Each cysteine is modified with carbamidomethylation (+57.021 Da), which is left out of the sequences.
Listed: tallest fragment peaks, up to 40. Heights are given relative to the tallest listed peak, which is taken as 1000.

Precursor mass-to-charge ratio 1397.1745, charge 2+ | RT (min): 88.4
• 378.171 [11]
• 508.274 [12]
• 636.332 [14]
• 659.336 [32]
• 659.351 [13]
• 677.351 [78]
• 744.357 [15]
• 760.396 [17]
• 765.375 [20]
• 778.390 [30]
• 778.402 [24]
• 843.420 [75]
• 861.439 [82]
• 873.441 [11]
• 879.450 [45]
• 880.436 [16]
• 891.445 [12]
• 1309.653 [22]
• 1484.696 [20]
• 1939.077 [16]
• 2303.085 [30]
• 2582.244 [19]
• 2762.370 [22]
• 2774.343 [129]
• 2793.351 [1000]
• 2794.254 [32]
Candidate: VDYLSVTTPYGISVSDW(diox)IEQTYPK
Confidence: 0.35
Alternatives: none
Neutral mass: 2792.334 Da
Assignments: b3 (378.17), y4 (508.27), y5 (636.33), b6-H2O (659.34), b6 (677.35), b7-H2O (760.40), y6 (765.38), b7 (778.40), b8-H2O (861.44), b8 (879.45), b12 (1309.65), y12 (1484.70), y20 (2303.09), precursor (2793.35)

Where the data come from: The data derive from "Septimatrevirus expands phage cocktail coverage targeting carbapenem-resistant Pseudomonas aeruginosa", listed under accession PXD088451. Enzyme used for proteolysis: trypsin. Instrument | timsTOF HT.